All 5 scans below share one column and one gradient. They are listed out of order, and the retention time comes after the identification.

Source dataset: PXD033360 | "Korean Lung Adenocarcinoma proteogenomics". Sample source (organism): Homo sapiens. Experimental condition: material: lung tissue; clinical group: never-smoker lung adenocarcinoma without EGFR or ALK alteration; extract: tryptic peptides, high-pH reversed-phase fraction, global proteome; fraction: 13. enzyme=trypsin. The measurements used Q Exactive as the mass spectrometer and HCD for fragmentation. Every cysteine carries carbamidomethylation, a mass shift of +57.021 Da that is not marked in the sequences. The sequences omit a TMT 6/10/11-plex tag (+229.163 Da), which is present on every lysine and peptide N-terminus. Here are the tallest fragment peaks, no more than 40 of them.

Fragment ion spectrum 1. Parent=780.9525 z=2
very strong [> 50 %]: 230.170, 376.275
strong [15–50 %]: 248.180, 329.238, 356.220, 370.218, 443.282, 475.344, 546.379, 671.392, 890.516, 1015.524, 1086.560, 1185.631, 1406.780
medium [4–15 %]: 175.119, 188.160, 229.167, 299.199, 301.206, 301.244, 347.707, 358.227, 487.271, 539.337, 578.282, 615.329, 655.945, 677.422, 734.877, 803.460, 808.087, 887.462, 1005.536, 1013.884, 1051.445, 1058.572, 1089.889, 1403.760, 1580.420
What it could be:
* VNLDSEQAVK, 99%
Peak labels: 376.275 is y1 | 475.344 is y2 | 546.379 is y3 | 890.516 is y6 | 1005.536 is y7 | 329.238 is b1 | 443.282 is b2 | 671.392 is b4 | 887.462 is b6 | 1015.524 is b7 | 1086.560 is b8 | 1185.631 is b9 | 539.337 is b3-NH3 | 301.244 is a1 | 1058.572 is a8 | 230.170 is tag ion
RT (min): 124.0

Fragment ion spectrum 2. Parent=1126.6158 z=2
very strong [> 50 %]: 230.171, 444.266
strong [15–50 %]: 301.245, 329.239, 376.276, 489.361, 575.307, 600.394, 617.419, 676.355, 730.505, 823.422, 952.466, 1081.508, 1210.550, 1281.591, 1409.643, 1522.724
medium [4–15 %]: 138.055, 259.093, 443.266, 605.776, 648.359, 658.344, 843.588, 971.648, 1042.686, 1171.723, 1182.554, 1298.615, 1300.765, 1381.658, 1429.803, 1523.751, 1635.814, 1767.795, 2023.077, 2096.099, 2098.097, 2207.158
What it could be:
* VDMTFEEEAQLLQLK, 99%
Peak labels: 376.276 is y1 | 489.361 is y2 | 617.419 is y3 | 730.505 is y4 | 843.588 is y5 | 971.648 is y6 | 1042.686 is y7 | 1171.723 is y8 | 1300.765 is y9 | 1429.803 is y10 | 329.239 is b1 | 444.266 is b2 | 575.307 is b3 | 676.355 is b4 | 823.422 is b5 | 952.466 is b6 | 1081.508 is b7 | 1210.550 is b8 | 1281.591 is b9 | 1409.643 is b10 | 1522.724 is b11 | 1635.814 is b12 | 600.394 is y3-NH3 | 658.344 is b4-H2O | 301.245 is a1 | 648.359 is a4 | 1182.554 is a8 | 1381.658 is a10 | 259.093 is int(EE) | 230.171 is tag ion
RT (min): 175.2

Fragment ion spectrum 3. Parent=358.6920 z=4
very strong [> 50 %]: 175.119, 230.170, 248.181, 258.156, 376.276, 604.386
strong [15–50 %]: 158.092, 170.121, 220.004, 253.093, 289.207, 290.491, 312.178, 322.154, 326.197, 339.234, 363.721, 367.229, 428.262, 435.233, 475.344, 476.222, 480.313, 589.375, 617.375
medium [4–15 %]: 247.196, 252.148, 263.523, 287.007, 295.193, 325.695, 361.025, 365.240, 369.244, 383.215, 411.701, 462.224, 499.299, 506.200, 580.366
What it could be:
* HLHHDAGIM[Oxidation]R, 99%
Peak labels: 175.119 is y1 | 322.154 is y2 | 367.229 is b1 | 480.313 is b2 | 617.375 is b3 | 252.148 is b4³⁺ | 290.491 is b5³⁺ | 158.092 is y1-NH3 | 258.156 is y2-CH4SO | 428.262 is y4-CH4SO | 499.299 is y5-CH4SO | 339.234 is a1 | 589.375 is a3 | 230.170 is tag ion
RT (min): 66.2

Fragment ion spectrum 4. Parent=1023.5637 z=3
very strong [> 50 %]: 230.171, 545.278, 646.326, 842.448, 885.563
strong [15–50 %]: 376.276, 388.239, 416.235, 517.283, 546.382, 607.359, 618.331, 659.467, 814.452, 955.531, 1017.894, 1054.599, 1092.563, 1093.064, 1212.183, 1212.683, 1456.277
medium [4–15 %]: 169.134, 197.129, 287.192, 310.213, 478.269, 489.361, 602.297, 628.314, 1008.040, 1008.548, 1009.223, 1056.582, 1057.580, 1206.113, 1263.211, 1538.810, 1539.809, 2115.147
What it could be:
* GEETPVIVGSALCALEGRDPELGLK, 99%
Peak labels: 376.276 is y1 | 489.361 is y2 | 546.382 is y3 | 659.467 is y4 | 885.563 is y6 | 607.359 is y9²⁺ | 1008.040 is y17²⁺ | 1057.580 is y18²⁺ | 1212.183 is y21²⁺ | 287.192 is b1 | 416.235 is b2 | 545.278 is b3 | 646.326 is b4 | 842.448 is b6 | 955.531 is b7 | 1054.599 is b8 | 1092.563 is b19²⁺ | 628.314 is b4-H2O | 388.239 is a2 | 517.283 is a3 | 618.331 is a4 | 814.452 is a6 | 1017.894 is precursor-NH3³⁺ | 169.134 is int(PV-CO) | 197.129 is int(PV) | 310.213 is int(PVI) | 230.171 is tag ion | 1008.548 is y17²⁺ M+1 | 1093.064 is b19²⁺ M+1 | 1212.683 is y21²⁺ M+1
RT (min): 171.3

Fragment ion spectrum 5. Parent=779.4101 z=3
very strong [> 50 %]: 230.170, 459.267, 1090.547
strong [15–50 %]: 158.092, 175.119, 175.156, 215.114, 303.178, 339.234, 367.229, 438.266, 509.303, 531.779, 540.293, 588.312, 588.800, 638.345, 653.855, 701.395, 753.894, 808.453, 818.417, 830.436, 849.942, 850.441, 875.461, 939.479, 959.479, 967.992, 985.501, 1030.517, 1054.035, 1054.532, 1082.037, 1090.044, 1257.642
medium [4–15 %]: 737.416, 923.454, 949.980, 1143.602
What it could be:
* HAAEVARDNLAEELEGVAGR, 99%
Peak labels: 175.119 is y1 | 303.178 is y3 | 459.267 is y5 | 588.312 is y6 | 701.395 is y7 | 830.436 is y8 | 959.479 is y9 | 1030.517 is y10 | 1143.602 is y11 | 1257.642 is y12 | 849.942 is y16²⁺ | 949.980 is y18²⁺ | 985.501 is y19²⁺ | 367.229 is b1 | 438.266 is b2 | 509.303 is b3 | 638.345 is b4 | 737.416 is b5 | 808.453 is b6 | 540.293 is b8²⁺ | 653.855 is b10²⁺ | 753.894 is b12²⁺ | 818.417 is b13²⁺ | 939.479 is b15²⁺ | 967.992 is b16²⁺ | 158.092 is y1-NH3 | 215.114 is y2-NH3 | 531.779 is b8-NH3²⁺ | 588.800 is b9-NH3²⁺ | 339.234 is a1 | 230.170 is tag ion | 850.441 is y16²⁺ M+1
RT (min): 140.2